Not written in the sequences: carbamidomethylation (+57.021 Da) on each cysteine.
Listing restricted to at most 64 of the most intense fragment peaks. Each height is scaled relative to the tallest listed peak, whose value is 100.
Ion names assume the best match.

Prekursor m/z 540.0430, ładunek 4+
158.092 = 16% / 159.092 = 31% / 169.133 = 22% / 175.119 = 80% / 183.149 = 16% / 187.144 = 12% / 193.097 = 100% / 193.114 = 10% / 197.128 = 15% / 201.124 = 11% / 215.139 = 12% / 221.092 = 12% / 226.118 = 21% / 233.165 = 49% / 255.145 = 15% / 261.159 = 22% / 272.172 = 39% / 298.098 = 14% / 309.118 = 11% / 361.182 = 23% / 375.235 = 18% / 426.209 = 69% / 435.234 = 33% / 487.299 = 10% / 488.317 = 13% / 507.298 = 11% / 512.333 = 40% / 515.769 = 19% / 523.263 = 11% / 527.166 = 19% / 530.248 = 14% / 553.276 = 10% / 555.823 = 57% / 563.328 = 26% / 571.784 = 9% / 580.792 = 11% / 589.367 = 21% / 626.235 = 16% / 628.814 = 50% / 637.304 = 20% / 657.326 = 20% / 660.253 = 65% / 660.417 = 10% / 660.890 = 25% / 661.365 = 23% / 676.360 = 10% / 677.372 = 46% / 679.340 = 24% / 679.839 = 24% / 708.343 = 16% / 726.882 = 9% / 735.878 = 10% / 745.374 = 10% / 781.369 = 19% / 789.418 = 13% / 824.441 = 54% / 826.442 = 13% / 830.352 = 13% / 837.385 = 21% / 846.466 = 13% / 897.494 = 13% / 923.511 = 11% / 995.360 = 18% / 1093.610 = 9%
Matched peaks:
* 158.09 = y1-NH3
* 175.12 = y1
* 426.21 = b4
* 507.30 = y9^2
* 523.26 = b5
* 555.82 = y10^2
* 637.30 = b6
* 657.33 = b13-NH3^2
* 660.89 = y12^2
* 708.34 = b7
* 837.39 = b8
* 897.49 = y8-NH3
* 1093.61 = y10-NH3
Peptide call: RGPDPNAEPLPVSSAQPLRR - 90%
Formula: C92H153N31O29
Mass error: -1.0 ppm
Matched intensity: 25%
Bonds covered: 8 of 19
Protein: RING-type E3 ubiquitin transferase (MMYC01_208945, A0A175VTQ0)
Observed mass: 2156.143 Da
Residues the ladder does not order: R1-D4, P9-L10, V12-R19

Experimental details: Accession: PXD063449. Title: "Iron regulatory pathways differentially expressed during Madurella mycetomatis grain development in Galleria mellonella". In terms of species, the sample is from Madurella mycetomatis. Sample conditions: strain: MM55; material: mycelia; treatment: iron limitation; time: 7 days; medium: iron-deplete yeast nitrogen base with glucose and glutamine, pH 6.5; extract: SDS lysate, FASP tryptic digest. Enzymatic digestion was performed using trypsin. Data were collected with HCD fragmentation on Q Exactive.